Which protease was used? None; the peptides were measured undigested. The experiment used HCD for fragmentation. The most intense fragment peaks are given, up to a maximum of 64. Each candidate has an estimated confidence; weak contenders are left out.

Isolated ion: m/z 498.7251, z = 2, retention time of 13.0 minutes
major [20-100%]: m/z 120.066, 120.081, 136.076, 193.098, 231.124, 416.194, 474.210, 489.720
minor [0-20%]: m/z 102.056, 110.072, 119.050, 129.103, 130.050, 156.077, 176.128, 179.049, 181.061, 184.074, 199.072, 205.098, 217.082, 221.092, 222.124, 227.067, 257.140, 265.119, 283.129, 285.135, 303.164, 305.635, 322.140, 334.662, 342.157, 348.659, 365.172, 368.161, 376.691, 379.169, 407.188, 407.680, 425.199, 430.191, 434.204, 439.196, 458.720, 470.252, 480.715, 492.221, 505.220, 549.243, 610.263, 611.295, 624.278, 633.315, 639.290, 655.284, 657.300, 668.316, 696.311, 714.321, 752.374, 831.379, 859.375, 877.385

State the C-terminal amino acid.
T = threonine.

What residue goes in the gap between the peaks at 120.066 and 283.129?
They sit 163.063 apart, and that matches tyrosine (Y) (residue mass 163.063).

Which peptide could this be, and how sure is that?
1. EDKHFGYT (confidence 99%)

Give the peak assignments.
120.066 [y1], 283.129 [y2], 624.278 [y5], 752.374 [y6], 376.691 [y6++], 434.204 [y7++], 657.300 [b5], 714.321 [b6], 877.385 [b7], 439.196 [b7++], 265.119 [y2-H2O], 322.140 [y3-H2O], 425.199 [y7-H2O++], 227.067 [b2-H2O], 492.221 [b4-H2O], 639.290 [b5-H2O], 696.311 [b6-H2O], 348.659 [b6-H2O++], 859.375 [b7-H2O], 430.191 [b7-H2O++], 102.056 [a1], 217.082 [a2], 489.720 [precursor-H2O++], 193.098 [internal GY-CO], 205.098 [internal FG], 221.092 [internal GY], 257.140 [internal HF-CO], 285.135 [internal HF], 342.157 [internal HFG], 368.161 [internal FGY], 470.252 [internal KHFG], 505.220 [internal HFGY], 110.072 [imm H], 120.081 [imm F], 136.076 [imm Y]

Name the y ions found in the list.
y1, y2, y5, y6 and y7.